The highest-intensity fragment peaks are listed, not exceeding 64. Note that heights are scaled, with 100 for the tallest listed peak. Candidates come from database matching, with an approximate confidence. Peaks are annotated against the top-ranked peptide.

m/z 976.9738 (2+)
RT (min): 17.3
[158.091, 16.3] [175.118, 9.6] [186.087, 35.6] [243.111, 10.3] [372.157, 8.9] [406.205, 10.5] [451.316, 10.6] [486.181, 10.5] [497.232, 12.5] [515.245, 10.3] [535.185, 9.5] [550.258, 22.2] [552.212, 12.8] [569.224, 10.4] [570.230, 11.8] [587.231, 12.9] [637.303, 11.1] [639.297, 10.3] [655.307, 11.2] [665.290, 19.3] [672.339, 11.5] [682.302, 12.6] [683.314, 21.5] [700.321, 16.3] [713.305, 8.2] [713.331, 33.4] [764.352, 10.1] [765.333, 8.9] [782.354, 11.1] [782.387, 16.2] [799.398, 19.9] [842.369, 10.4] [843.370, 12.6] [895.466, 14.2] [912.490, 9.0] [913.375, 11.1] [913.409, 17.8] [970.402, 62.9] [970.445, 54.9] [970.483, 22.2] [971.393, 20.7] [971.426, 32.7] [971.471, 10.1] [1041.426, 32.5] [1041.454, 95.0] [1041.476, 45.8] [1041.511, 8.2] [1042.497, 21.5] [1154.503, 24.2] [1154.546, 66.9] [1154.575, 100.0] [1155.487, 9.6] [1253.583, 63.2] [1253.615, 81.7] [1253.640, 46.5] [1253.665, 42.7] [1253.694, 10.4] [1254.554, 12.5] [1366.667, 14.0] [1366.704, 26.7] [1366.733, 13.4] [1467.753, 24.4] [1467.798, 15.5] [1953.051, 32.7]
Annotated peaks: 175.118 y(1) +R; 406.205 y(4) +GSS; 550.258 y(6) +GS; 713.331 y(7) +Y; 842.369 y(8) +E; 913.409 y(9) +A; 1041.454 y(11) +AG; 1154.546 y(12) +L; 1253.615 y(13) +V; 1366.704 y(14) +I; 1467.753 y(15) +T; 186.087 b(2) +NA; 243.111 b(3) +G; 587.231 b(6) +QDT; 700.321 b(7) +I; 799.398 b(8) +V; 912.490 b(9) +L; 569.224 b(6)-H2O; 682.302 b(7)-H2O; 782.354 b(8)-NH3; 895.466 b(9)-NH3; 158.091 a(2)
What it could be:
1. NAGQDTIVLAGAEYGSGSSR 99%
Modified residues: none; Monoisotopic mass: 1951.9235 Da; Mass error: +4.9 ppm; Share of listed intensity explained: 38%; Backbone bonds with an ion: 13 of 19; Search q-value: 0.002; Neutral mass: 1951.933 Da; Order not fixed by the main ion series: N1-A2, Q4-D5, A10-G11, G15-S16, G17-S19

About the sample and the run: The sample originates from Arachis hypogaea. Experimental condition: run type: fraction series; material: shell; extract: high-pH reversed-phase peptide fraction; itraq channels: mixed treatment conditions. The protein sample was treated with trypsin for digestion. MS instrument: TripleTOF 5600.